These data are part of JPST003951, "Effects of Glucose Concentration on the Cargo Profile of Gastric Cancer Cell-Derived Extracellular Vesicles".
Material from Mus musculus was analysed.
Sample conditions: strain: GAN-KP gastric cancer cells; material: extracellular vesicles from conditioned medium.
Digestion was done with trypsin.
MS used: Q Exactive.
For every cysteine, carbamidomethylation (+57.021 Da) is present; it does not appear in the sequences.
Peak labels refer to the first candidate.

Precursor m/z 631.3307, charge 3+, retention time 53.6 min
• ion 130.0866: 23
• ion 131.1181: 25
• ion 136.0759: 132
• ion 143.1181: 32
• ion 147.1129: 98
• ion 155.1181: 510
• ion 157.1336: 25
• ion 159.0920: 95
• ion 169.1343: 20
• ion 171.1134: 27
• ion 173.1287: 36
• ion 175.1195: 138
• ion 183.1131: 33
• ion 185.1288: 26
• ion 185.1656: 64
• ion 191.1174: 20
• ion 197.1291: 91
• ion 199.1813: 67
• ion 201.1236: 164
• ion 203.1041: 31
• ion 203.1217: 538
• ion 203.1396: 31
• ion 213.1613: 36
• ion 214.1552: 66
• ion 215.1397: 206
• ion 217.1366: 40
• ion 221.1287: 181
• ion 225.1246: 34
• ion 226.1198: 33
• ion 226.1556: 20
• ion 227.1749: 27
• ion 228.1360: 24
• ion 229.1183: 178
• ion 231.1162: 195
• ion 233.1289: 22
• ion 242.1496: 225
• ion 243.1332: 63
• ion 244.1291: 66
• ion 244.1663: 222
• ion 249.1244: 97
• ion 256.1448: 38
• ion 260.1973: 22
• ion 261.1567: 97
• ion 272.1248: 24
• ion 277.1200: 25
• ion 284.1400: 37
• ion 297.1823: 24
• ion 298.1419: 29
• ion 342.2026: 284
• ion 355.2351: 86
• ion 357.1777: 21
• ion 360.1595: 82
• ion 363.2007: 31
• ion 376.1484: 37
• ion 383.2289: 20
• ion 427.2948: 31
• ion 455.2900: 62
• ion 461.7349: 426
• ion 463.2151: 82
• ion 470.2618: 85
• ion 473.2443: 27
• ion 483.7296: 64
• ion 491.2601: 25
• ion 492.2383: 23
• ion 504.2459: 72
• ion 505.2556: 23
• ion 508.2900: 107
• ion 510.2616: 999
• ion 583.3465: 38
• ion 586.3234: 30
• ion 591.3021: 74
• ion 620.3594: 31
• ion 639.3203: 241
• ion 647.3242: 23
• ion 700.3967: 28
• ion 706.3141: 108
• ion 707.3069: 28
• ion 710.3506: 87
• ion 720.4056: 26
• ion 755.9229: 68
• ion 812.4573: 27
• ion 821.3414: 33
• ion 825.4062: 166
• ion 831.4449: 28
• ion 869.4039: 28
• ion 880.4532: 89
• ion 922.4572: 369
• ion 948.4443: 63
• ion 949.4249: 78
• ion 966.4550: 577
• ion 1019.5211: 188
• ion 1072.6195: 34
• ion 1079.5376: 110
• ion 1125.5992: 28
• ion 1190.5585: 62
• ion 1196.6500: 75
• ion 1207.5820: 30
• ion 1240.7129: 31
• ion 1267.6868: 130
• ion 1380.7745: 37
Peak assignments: 147.1129 is y1, 261.1567 is y2, 463.2151 is y4, 869.4039 is y7, 966.4550 is y8, 483.7296 is y8^2, 1079.5376 is y9, 831.4449 is y14^2, 231.1162 is b2, 130.0866 is y1-17, 244.1291 is y2-17, 948.4443 is y8-18, 949.4249 is y8-17, 1190.5585 is y10-17, 203.1217 is a2, 342.2026 is internal-LDL, 355.2351 is internal-LLQ, 360.1595 is internal-MLD, 376.1484 is internal-PYD, 455.2900 is internal-LDLL, 470.2618 is internal-DLLQ, 473.2443 is internal-MLDL, 504.2459 is internal-PYDK, 136.0759 is immonium Y
Putative IDs:
* VMLDLLQIPYDKSDNK, confident, 99%
Chemical formula: C84H138N20O27S
Calculated mass: 1890.9761 Da
Error: -3.1 ppm
Matched intensity: 30%
Protein: Inositol 1,4,5-trisphosphate-gated calcium channel ITPR3 (Itpr3, P70227)
Residues: 1205-1220
Species: Mus musculus
Precursor neutral mass: 1890.970 Da
Order not fixed by the main ion series: V1-M2, L3-Q7, Y10-K12, S13-D14